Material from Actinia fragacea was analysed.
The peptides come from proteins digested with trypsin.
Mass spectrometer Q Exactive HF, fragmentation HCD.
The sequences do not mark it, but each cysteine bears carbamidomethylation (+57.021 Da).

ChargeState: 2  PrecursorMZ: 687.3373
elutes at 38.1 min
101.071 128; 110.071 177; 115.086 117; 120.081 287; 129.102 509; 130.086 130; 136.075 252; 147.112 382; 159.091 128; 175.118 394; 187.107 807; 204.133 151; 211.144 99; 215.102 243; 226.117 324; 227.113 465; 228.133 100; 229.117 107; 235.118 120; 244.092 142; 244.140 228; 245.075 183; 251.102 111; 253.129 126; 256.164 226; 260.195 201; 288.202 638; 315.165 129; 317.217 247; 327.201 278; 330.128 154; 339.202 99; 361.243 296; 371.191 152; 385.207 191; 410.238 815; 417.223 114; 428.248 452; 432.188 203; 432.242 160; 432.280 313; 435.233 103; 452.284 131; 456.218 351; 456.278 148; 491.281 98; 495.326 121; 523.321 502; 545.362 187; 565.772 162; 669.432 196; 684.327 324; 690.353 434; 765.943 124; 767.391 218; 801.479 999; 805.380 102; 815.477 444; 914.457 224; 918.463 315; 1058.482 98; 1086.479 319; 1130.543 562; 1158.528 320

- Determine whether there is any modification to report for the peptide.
  Modifications to report: none.

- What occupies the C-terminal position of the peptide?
  Arginine, i.e. R.

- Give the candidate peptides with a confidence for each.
  SRPDIDSWELR (90%)

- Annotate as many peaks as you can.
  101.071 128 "unknown"; 110.071 177 "unknown"; 115.086 117 "unknown"; 120.081 287 "unknown"; 129.102 509 "unknown"; 130.086 130 "unknown"; 136.075 252 "unknown"; 147.112 382 "unknown"; 159.091 128 "imm. W"; 175.118 394 "y1"; 187.107 807 "unknown"; 204.133 151 "unknown"; 211.144 99 "unknown"; 215.102 243 "unknown"; 226.117 324 "unknown"; 227.113 465 "b2-NH3"; 228.133 100 "unknown"; 229.117 107 "unknown"; 235.118 120 "unknown"; 244.092 142 "unknown"; 244.140 228 "b2"; 245.075 183 "unknown"; 251.102 111 "unknown"; 253.129 126 "unknown"; 256.164 226 "unknown"; 260.195 201 "unknown"; 288.202 638 "y2"; 315.165 129 "unknown"; 317.217 247 "unknown"; 327.201 278 "unknown"; 330.128 154 "unknown"; 339.202 99 "unknown"; 361.243 296 "unknown"; 371.191 152 "unknown"; 385.207 191 "unknown"; 410.238 815 "unknown"; 417.223 114 "unknown"; 428.248 452 "unknown"; 432.188 203 "unknown"; 432.242 160 "unknown"; 432.280 313 "unknown"; 435.233 103 "unknown"; 452.284 131 "unknown"; 456.218 351 "b4"; 456.278 148 "unknown"; 491.281 98 "unknown"; 495.326 121 "unknown"; 523.321 502 "unknown"; 545.362 187 "unknown"; 565.772 162 "y9++"; 669.432 196 "unknown"; 684.327 324 "b6"; 690.353 434 "y5"; 765.943 124 "unknown"; 767.391 218 "unknown"; 801.479 999 "unknown"; 805.380 102 "y6"; 815.477 444 "unknown"; 914.457 224 "unknown"; 918.463 315 "y7"; 1058.482 98 "a9"; 1086.479 319 "b9"; 1130.543 562 "y9"; 1158.528 320 "unknown"